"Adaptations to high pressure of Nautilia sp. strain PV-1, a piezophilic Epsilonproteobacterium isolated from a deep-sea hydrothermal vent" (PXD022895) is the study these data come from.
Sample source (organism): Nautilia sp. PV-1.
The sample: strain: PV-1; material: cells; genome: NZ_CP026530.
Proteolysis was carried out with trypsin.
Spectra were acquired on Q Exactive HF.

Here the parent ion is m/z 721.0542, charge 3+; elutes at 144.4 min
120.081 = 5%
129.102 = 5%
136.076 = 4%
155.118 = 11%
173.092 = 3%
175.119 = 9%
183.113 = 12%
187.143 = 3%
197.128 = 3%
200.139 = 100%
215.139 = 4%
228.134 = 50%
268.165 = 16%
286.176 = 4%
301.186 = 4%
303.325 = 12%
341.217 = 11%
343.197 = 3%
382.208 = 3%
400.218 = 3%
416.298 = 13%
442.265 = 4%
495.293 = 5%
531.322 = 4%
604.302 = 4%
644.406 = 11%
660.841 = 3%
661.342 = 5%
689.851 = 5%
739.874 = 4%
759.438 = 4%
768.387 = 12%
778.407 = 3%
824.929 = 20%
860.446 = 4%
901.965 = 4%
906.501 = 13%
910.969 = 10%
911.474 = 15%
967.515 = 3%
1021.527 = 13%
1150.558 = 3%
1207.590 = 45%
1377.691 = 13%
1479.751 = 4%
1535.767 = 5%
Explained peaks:
175.119,y1
416.298,y3
531.322,y4
644.406,y5
759.438,y6
906.501,y7
1021.527,y8
1207.590,y10
604.302,y10^2+
660.841,y11^2+
1377.691,y12
739.874,y13^2+
1535.767,y14
768.387,y14^2+
824.929,y15^2+
860.446,y16^2+
910.969,y17^2+
967.515,y18^2+
228.134,b2
341.217,b3
442.265,b4
901.965,y17-H2O^2+
495.293,b5-H2O
200.139,a2
173.092,int(TA)
187.143,int(IT-CO)
197.128,int(IT-H2O)
215.139,int(IT)
268.165,int(ITA-H2O)
286.176,int(ITA)
343.197,int(TALG)
120.081,imm(F)
661.342,y11^2+ 13C
911.474,y17^2+ 13C
Peptide call: NIITALGTGIGEDFDIDKIR
Certainty: 99%
Chemical formula: C95H157N25O32 | Calculated mass: 2160.1426 Da | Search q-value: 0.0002